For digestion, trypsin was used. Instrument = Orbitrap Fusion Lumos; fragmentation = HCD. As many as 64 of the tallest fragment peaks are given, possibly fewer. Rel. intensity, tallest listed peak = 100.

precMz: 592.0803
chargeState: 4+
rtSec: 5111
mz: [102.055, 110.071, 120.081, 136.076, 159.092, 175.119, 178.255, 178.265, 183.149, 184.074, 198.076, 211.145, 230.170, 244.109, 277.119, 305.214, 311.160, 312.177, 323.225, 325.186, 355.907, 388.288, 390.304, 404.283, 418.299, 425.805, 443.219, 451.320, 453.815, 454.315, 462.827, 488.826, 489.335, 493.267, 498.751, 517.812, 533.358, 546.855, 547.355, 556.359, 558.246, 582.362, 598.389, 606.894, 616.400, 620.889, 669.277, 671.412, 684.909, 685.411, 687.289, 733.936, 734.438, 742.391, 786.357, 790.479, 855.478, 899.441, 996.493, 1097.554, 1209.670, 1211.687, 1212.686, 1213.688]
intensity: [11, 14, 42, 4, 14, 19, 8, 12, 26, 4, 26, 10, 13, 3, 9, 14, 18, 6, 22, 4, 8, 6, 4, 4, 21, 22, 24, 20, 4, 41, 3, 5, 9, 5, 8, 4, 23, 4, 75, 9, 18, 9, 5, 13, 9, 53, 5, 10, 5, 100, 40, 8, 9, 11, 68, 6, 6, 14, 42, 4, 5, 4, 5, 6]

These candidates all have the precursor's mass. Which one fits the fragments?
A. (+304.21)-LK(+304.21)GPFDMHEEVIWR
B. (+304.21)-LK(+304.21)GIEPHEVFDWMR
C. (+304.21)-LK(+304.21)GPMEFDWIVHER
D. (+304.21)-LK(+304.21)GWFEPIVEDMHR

Candidate D. Matches (b and y ions) = 4 for A, 4 for B, 4 for C and 17 for D.

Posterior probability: 99%
Peak labels:
175.119	y1
312.177	y2
443.219	y3
558.246	y4
687.289	y5
786.357	y6
899.441	y7
996.493	y8
498.751	y8^2+
418.299	b1
425.805	b2^2+
454.315	b3^2+
547.355	b4^2+
620.889	b5^2+
685.411	b6^2+
733.936	b7^2+
790.479	b8^2+
669.277	y5-H2O
390.304	a1
183.149	internal PI-CO
211.145	internal PI
244.109	internal GW
277.119	internal FE
102.055	imm. E
110.071	imm. H
120.081	imm. F
159.092	imm. W
305.214	intact tag
734.438	b7^2+ isotope